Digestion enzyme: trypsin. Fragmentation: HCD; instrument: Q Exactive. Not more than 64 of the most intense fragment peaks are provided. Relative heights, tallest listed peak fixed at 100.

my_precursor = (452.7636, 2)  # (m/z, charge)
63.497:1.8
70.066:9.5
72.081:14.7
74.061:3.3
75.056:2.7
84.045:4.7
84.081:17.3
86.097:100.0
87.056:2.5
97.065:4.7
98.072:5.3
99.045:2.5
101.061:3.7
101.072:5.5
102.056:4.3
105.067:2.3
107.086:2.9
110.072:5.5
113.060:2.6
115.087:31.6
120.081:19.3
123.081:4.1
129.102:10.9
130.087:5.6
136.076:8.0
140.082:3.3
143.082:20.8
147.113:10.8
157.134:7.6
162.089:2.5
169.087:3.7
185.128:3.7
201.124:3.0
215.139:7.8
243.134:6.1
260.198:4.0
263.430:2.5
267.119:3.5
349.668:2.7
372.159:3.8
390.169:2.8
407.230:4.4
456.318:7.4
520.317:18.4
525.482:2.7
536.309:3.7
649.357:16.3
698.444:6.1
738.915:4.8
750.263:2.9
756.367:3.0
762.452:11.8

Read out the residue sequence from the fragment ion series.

Given a precursor m/z of 452.7636 and a charge of 2+, the neutral mass equals 903.513 Da.

y-ion series, C-terminus onward, starting at 19.018 (water plus a proton):
y1 147.113: +128.095 = K
y2 260.198: +113.085 = L/I
y3 407.230: +147.032 = M(+15.99)
y4 520.317: +113.087 = L/I
y5 649.357: +129.040 = E
y6 762.452: +113.095 = L/I
What remains between the final y ion and the whole peptide (MH+)? 142.07 = a mass that would fit A + A

So far the sequence reads (142.07 Da)LELM[+15.9949]LK, with masses in place of the unread parts. Mass does not tell L from I, so L stands for either.

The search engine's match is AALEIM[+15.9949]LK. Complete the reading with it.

Gap 142.07 -> AA (142.074)
The whole peptide comes to 903.510 Da, against 903.513 measured.

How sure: high
Peak annotations: 84.045 imm. E-H2O; 84.081 imm. K-NH3; 86.097 imm. L/I; 102.056 imm. E; 115.087 a2; 129.102 y1-H2O; 130.087 y1-NH3; 143.082 b2; 147.113 y1; 157.134 int. AL-CO; 185.128 int. AL; 215.139 int. LE-CO; 243.134 int. LE; 260.198 y2; 372.159 int. EIM[+15.9949]-H2O; 390.169 int. EIM[+15.9949]; 407.230 y3; 456.318 y4-CH4SO; 520.317 y4; 649.357 y5; 698.444 y6-CH4SO; 762.452 y6